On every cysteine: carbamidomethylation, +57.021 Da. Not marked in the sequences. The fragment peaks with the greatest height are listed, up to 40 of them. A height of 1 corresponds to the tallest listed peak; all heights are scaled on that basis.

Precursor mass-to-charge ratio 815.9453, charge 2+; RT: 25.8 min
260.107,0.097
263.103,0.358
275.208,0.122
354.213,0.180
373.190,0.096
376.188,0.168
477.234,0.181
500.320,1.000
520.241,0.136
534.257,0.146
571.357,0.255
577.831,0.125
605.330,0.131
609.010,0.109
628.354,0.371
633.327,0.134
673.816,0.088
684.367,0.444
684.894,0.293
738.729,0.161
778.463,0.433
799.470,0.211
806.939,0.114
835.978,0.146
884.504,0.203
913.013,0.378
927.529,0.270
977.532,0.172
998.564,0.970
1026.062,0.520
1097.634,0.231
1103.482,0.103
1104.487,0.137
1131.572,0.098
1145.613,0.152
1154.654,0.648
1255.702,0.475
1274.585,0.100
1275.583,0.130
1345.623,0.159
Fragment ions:
263.103,b2
275.208,y2
354.213,PQK internal
376.188,b3
477.234,b4
500.320,y4
534.257,b5
571.357,y5
577.831,y11++
605.330,a6
628.354,y12++
633.327,b6
684.894,y13++
799.470,y7
806.939,precursor-H2O++
927.529,y8
998.564,y9
1097.634,y10
1131.572,b11
1154.654,y11
1255.702,y12
Best hit: FDITGVAQDLAPQKK (firm)
Theoretical neutral mass: 1629.8726 Da
Mass error: +2.1 ppm
Bonds covered: 10 of 14
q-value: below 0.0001
Precursor neutral mass: 1629.876 Da
Order not shown by the fragments: F1-D2, D9-L10, P12-Q13

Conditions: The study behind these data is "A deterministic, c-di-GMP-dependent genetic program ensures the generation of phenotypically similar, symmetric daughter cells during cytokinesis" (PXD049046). Sample: Myxococcus xanthus. Sample conditions: material: cells; treatment: biotin 100 µM and cephalexin 35 µg/ml; time: 4 h; medium: 1% CTT liquid medium; extract: streptavidin enrichment of biotinylated proteins, on-bead tryptic digest. Protein digestion was performed with trypsin. The measurements used Orbitrap Exploris 480 as the mass spectrometer and HCD for fragmentation.